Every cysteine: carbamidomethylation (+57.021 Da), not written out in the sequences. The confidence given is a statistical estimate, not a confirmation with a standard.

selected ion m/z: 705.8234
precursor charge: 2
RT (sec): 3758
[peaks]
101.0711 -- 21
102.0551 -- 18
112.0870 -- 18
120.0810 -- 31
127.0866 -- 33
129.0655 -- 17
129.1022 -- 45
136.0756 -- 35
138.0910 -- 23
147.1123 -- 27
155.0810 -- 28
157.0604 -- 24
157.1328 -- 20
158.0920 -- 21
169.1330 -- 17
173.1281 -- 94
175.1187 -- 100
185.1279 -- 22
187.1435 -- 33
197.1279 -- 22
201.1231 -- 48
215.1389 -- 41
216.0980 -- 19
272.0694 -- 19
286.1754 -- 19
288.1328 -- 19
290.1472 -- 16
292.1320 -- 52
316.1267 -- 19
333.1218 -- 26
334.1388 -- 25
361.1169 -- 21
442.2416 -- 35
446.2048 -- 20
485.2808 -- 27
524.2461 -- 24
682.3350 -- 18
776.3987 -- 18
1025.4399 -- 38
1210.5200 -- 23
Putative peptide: TVGQGNCGLFSDR (70%)
Precursor neutral mass: 1409.632 Da
Interpreted peaks: immonium Q = 101.07, immonium R-NH3 = 112.09, immonium F = 120.08, y1-NH3 = 158.09, a2 = 173.13, y1 = 175.12, b2 = 201.12, y2 = 290.15, y4 = 524.25, y9 = 1025.44, y11 = 1210.52

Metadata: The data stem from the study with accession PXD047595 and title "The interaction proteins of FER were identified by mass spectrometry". The specimen is from Arabidopsis thaliana. Digestion of the proteins employed trypsin. Spectra from Q Exactive Plus, fragmentation method HCD.